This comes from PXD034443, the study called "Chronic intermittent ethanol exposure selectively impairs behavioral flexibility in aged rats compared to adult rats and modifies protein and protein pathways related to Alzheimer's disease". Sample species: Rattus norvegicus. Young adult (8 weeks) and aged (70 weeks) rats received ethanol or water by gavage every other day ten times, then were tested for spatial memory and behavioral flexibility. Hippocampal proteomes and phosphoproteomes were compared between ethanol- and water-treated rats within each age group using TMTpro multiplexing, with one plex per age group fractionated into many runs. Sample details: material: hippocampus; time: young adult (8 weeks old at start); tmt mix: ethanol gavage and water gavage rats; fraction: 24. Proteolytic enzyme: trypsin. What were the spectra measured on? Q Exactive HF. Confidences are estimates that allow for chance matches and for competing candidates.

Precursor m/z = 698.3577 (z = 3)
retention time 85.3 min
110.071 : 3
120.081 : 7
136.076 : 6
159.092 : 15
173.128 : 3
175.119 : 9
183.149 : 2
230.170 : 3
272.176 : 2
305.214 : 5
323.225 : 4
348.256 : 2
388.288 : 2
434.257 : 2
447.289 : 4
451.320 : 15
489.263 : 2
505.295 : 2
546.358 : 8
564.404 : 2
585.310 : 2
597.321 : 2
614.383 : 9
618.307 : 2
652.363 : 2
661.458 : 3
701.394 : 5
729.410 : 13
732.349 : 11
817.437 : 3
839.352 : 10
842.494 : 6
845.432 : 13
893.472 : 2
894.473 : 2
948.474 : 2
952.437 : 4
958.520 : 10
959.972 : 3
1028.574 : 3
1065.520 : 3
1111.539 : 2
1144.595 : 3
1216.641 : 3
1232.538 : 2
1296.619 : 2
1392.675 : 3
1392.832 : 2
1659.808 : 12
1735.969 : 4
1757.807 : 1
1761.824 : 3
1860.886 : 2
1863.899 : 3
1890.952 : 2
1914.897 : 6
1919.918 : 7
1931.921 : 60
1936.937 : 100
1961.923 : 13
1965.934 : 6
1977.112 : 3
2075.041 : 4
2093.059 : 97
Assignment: [+304.2071]-EAFQNAYLELGGLGER with a sodium ion in place of a proton (+21.982 Da) (unlocalised)
Assignment confidence: low
Observed mass: 2092.051 Da
Annotation: 2093.059 is precursor, 1659.808 is y_15, 175.119 is y_1, 120.081 is immonium F, 136.076 is immonium Y, 305.214 is cleaved tag, 701.394 is y_7, 1392.675 is b_9, 434.257 is b_1, 894.473 is b_5, 1111.539 is b_7-17, 948.474 is b_6-17, 652.363 is b_3, 505.295 is b_2, 1296.619 is y_12-17